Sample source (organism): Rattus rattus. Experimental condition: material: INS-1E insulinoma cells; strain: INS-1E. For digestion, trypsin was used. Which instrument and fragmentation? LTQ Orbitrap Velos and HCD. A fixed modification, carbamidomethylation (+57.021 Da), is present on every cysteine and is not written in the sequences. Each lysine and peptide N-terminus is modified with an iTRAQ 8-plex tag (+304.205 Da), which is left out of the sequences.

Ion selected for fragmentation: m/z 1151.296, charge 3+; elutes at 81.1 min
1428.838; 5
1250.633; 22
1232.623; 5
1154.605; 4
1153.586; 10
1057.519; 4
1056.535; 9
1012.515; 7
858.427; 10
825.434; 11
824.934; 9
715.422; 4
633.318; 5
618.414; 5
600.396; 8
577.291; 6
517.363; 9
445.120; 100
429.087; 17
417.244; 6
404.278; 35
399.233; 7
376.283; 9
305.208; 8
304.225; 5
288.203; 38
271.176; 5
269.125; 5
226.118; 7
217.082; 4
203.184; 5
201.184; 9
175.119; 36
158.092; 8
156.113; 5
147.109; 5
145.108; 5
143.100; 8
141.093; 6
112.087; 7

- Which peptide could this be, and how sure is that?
  VLTLSERPLDFLDLERPPPTPQSEEIR
Est. probability: 0.99

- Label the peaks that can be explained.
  {"175.12": "y1+", "288.20": "y2+", "417.24": "y3+", "633.32": "y5+", "858.43": "y7+", "1056.54": "y9+", "1153.59": "y10+", "577.29": "y10++", "1250.63": "y11+", "824.93": "y14++", "1012.52": "y17++", "404.28": "b1+", "517.36": "b2+", "618.41": "b3+", "1428.84": "b10+", "158.09": "y1-NH3+", "271.18": "y2-NH3+", "399.23": "y3-H2O+", "1232.62": "y11-H2O+", "600.40": "b3-H2O+", "376.28": "a1+", "217.08": "SE internal", "226.12": "PQ internal", "112.09": "R-NH3 immonium", "305.21": "cleaved tag", "825.43": "y14++ isotope", "1154.61": "y10+ isotope"}

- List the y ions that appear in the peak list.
  y1, y2, y3, y5, y7, y9, y10, y11, y14 and y17.

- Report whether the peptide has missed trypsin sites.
  No.

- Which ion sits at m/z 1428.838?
  Assignment for m/z 1428.838: b10+, i.e. the first 10 residues (VLTLSERPLD), charge 1+.

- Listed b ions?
  b1, b2, b3 and b10.